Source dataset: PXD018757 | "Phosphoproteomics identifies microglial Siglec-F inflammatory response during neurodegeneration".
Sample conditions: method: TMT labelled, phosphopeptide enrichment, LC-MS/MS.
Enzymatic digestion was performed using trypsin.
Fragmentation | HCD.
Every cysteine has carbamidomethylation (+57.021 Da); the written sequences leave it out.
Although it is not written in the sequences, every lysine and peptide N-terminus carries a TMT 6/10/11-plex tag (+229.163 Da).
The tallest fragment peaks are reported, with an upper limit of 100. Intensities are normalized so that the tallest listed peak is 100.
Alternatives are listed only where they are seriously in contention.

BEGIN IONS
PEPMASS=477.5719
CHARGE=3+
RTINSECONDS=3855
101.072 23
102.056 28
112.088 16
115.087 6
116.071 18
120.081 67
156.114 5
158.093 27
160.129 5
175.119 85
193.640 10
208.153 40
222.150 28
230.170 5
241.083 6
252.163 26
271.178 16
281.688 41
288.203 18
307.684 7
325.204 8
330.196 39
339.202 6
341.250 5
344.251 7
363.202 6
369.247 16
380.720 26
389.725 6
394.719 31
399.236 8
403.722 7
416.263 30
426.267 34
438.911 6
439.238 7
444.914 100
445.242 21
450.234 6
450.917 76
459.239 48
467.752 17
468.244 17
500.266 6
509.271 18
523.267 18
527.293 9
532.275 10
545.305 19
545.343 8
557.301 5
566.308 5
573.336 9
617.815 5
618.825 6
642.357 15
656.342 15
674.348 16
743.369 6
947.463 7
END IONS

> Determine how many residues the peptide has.
It has 9 residues.

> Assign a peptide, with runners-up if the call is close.
1. RGFS(+79.97)EEQLR, very strong, 99%

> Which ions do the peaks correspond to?
101.072 = imm. Q | 102.056 = imm. E | 112.088 = imm. R-NH3 | 120.081 = imm. F | 158.093 = y(1)-NH3 | 175.119 = y(1) | 193.640 = b(1)^2 | 222.150 = b(2)^2 | 230.170 = cleaved tag | 271.178 = y(2)-NH3 | 288.203 = y(2) | 330.196 = b(4)-H3PO4^2 | 394.719 = b(5)-H3PO4^2 | 399.236 = y(3)-NH3 | 416.263 = y(3) | 426.267 = b(2)-NH3 | 444.914 = precursor-H3PO4^3 | 459.239 = b(6)-H3PO4^2 | 523.267 = b(7)-H3PO4^2 | 527.293 = y(4)-H2O | 545.305 = y(4) | 573.336 = b(3)-NH3 | 656.342 = y(5)-H2O | 674.348 = y(5) | 743.369 = y(6)-H3PO4 | 947.463 = y(8)-H3PO4

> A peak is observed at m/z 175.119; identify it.
The ion y(1) gives the peak at m/z 175.119; it corresponds to the last residue (R), charge 1+.